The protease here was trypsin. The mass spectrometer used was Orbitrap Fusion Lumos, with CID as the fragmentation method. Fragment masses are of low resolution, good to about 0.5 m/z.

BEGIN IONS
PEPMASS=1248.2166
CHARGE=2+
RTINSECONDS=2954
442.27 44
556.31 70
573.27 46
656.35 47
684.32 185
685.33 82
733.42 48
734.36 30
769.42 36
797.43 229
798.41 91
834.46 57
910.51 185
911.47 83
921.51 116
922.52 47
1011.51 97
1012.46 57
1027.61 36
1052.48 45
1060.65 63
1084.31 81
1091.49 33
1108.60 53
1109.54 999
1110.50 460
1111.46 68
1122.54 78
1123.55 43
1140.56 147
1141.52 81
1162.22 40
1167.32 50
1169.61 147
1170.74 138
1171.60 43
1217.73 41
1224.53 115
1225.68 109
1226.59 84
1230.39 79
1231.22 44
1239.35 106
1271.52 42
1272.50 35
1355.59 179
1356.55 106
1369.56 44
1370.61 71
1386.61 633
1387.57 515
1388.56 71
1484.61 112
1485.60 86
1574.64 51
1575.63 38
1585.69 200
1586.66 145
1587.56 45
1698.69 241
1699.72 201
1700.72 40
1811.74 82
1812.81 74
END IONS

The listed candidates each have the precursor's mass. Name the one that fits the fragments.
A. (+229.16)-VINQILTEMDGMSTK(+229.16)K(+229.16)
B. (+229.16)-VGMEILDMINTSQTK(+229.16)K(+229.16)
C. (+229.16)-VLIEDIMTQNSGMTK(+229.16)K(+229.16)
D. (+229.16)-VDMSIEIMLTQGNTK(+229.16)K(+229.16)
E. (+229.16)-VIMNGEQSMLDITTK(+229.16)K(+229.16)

(+229.16)-VINQILTEMDGMSTK(+229.16)K(+229.16) (A). The matched b and y ions number 24 for A, 5 for B, 11 for C, 4 for D and 7 for E.

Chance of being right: 99%
Matched peaks:
  442.27 b2
  556.31 b3
  656.35 a4
  684.32 b4
  685.33 b4 iso1
  733.42 y2
  769.42 a5
  797.43 b5
  798.41 b5 iso1
  834.46 y3
  910.51 b6
  911.47 b6 iso1
  921.51 y4
  922.52 y4 iso1
  1011.51 b7
  1012.46 b7 iso1
  1027.61 y14++
  1052.48 y5
  1084.31 y15++
  1091.49 y6-H2O
  1109.54 y6
  1110.50 y6 iso1
  1122.54 b8-H2O
  1140.56 b8
  1141.52 b8 iso1
  1224.53 y7
  1225.68 y7 iso1
  1239.35 prec-H2O++
  1271.52 b9
  1272.50 b9 iso1
  1355.59 y8
  1356.55 y8 iso1
  1369.56 b10-NH3
  1386.61 b10
  1387.57 b10 iso1
  1484.61 y9
  1485.60 y9 iso1
  1574.64 b12
  1575.63 b12 iso1
  1585.69 y10
  1586.66 y10 iso1
  1698.69 y11
  1699.72 y11 iso1
  1811.74 y12
  1812.81 y12 iso1